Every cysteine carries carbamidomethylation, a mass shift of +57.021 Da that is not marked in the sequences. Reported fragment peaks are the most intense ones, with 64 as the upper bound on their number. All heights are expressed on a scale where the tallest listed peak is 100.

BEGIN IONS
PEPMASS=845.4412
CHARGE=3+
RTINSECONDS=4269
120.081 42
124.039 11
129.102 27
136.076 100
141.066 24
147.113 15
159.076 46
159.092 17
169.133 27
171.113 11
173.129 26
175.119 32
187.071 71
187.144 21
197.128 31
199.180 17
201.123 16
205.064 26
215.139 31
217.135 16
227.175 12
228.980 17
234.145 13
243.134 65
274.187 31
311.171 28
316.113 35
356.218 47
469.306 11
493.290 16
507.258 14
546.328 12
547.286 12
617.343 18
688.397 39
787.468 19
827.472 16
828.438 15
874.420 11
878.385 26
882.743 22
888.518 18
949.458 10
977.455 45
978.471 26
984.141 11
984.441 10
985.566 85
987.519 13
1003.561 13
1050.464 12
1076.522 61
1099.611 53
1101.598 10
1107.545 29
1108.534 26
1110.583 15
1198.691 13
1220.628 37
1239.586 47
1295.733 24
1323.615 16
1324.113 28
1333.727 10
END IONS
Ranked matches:
1. FLMEHGYVVYPVNPTVTEILGR | high, 99%
Modifications: none
Molecular formula: C118H180N28O32S
Labelled peaks: {"120.081": "imm. F", "136.076": "imm. Y", "175.119": "y1", "311.171": "internal PVN", "356.218": "internal EIL", "493.290": "y9^2", "688.397": "y6", "787.468": "y7", "878.385": "b7", "888.518": "y8", "949.458": "a8", "977.455": "b8", "985.566": "y9", "1076.522": "b9", "1099.611": "y10", "1239.586": "b10", "1295.733": "y12"}

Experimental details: Sample conditions: organism: Metallosphaera javensis and Candidatus Micrarchaeota ARM-1; material: whole cells; treatment: co-culture with symbiont ARM-1. The proteins underwent trypsin digestion. How were the spectra acquired? On Orbitrap Exploris 480, using HCD.